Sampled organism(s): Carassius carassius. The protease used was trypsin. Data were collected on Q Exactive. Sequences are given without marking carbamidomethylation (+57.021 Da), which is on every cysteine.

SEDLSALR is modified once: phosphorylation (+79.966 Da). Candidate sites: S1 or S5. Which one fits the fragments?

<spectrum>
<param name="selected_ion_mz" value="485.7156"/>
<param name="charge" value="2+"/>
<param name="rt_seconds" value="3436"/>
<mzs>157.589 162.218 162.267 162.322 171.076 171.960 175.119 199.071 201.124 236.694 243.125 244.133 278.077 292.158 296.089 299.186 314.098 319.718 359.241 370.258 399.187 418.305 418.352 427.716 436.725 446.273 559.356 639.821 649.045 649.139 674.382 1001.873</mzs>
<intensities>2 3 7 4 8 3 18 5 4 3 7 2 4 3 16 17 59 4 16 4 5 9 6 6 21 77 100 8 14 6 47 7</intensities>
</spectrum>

Site = S1; peptide = S[+79.9663]EDLSALR. S1 fits y4+ at 446.273, y5+ at 559.356 and y6+ at 674.382; the alternative, S5, fails to.

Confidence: very strong, 99%
Matched peaks: 175.119 (y1+) | 199.071 (b2-H3PO4+) | 201.124 (internal LS) | 314.098 (b3-H3PO4+) | 359.241 (y3+) | 436.725 (p-H3PO4++) | 446.273 (y4+) | 559.356 (y5+) | 674.382 (y6+)